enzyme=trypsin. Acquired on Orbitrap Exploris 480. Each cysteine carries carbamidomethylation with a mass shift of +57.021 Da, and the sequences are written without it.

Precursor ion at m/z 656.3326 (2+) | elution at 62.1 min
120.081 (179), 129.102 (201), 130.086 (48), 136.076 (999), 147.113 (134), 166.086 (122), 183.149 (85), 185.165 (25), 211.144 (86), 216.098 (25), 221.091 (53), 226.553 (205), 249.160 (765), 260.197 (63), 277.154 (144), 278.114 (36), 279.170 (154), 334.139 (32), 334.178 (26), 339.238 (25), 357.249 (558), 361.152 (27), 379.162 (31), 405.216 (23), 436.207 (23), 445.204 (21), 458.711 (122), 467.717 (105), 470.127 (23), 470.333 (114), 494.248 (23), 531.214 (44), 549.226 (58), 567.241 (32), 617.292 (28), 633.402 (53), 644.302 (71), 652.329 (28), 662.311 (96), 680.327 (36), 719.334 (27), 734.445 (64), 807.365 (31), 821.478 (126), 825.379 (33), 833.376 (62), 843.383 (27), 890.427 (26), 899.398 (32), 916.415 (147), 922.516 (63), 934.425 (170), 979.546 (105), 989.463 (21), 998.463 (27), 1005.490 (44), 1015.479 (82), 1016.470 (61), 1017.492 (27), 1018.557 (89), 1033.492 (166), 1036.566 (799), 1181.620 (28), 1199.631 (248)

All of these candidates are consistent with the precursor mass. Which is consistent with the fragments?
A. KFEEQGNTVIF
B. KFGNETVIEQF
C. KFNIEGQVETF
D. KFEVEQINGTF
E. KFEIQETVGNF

Candidate A, KFEEQGNTVIF. How many b and y ions match? 9 for A, 1 for B, 2 for C, 2 for D and 2 for E.

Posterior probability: 0.99
Peaks accounted for: 166.086 y1 | 279.170 y2 | 405.216 b3 | 662.311 b5 | 719.334 b6 | 833.376 b7 | 934.425 b8 | 467.717 b8²⁺ | 1033.492 b9 | 890.427 y8-NH3 | 644.302 b5-H2O | 916.415 b8-H2O | 458.711 b8-H2O²⁺ | 1015.479 b9-H2O | 1016.470 b9-NH3 | 120.081 F immonium